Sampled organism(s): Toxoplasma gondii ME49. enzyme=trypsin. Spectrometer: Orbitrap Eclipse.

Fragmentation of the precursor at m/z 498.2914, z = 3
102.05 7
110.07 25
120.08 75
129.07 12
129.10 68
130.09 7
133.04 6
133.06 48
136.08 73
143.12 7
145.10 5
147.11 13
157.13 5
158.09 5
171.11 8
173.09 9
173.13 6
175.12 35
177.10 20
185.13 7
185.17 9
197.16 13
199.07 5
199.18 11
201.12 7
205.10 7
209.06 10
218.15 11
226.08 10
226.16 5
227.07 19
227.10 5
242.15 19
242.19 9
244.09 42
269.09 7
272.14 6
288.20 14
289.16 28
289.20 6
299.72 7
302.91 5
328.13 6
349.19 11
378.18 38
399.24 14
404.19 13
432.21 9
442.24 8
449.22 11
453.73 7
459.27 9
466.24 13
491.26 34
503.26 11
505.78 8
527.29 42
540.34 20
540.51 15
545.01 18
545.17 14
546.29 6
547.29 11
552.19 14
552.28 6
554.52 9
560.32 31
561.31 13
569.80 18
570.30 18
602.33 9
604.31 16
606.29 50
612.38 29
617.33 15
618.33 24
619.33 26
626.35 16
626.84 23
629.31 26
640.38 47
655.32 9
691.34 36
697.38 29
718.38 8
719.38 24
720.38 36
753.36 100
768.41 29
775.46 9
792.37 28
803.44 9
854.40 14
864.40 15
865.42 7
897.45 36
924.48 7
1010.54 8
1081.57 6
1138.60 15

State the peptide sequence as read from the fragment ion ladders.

With m/z 498.2914 and charge 3+, the precursor has a neutral mass of 1491.852 Da.

y ladder from the C-terminus, baseline water + proton = 19.018:
y1 175.12: +156.10 = R
y2 288.20: +113.08 = L/I
y4 459.27: +171.07 = possibly G + N
y5 560.32: +101.05 = T
y6 697.38: +137.06 = H
y7 768.41: +71.03 = A
y8 897.45: +129.04 = E
y9 1010.54: +113.09 = L/I
y10 1081.57: +71.03 = A
y11 1138.60: +57.03 = G
What remains between the final y ion and the whole peptide (MH+)? 354.26 = unidentified residues

Sequence with mass gaps: {354.26}GALEAHT{171.07}LR. Each L may be isoleucine.

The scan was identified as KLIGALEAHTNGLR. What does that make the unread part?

354.26 = KLI (calculated 354.263)
171.07 = NG (calculated 171.064)
The peptide's calculated mass is 1491.852 Da.

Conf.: 0.99
Labelled peaks: y8 at 897.45, y1 at 175.12, y5 at 560.32, y7 at 768.41, y6 at 697.38, immonium H at 110.07, y12 2+ isotope at 626.84, y11 2+ isotope at 570.30, y11 2+ at 569.80, y12 2+ at 626.35, y12-H2O 2+ at 617.33, y11 at 1138.60, y2 at 288.20, y6 2+ at 349.19, y8 2+ at 449.22, y4 at 459.27, b2 at 242.19, y9 2+ at 505.78, y4-NH3 at 442.24, y9 at 1010.54, immonium E at 102.05, y10 at 1081.57, y1-NH3 at 158.09